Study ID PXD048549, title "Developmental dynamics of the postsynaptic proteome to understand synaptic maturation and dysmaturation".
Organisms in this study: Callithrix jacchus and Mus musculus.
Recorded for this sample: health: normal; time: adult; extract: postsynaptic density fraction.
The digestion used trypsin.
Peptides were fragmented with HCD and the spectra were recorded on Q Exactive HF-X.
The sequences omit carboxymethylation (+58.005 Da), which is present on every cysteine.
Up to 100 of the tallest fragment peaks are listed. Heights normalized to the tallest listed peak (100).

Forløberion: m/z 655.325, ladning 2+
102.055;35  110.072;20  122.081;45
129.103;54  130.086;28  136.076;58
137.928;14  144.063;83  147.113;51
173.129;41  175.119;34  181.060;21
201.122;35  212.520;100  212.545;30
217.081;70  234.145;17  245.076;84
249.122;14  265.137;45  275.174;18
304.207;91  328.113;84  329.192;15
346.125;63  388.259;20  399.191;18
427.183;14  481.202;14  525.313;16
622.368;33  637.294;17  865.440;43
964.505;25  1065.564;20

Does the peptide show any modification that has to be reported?
No modifications to list.

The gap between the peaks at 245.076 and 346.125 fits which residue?
The interval measures 101.049 and matches threonine (T), residue mass 101.048.

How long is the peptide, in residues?
It has 11 residues.

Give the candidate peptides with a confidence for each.
- DETVENPHLQK (confidence 0.99)

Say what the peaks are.
147.113 y1 | 275.174 y2 | 388.259 y3 | 525.313 y4 | 622.368 y5 | 865.440 y7 | 964.505 y8 | 1065.564 y9 | 245.076 b2 | 346.125 b3 | 129.103 y1-H2O | 130.086 y1-NH3 | 328.113 b3-H2O | 427.183 b4-H2O | 217.081 a2 | 173.129 internal TV-CO | 201.122 internal TV | 102.055 Imm-E | 110.072 Imm-H

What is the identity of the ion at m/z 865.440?
m/z 865.440 corresponds to y7, i.e. the last 7 residues (ENPHLQK), charge 1+.

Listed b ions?
b2 and b3.

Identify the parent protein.
Protein SCAI (Scai, Q8C8N2, Mus musculus), residues 573 to 583 (not unique: other genes encoding it, 1).

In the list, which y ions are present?
y1, y2, y3, y4, y5, y7, y8 and y9.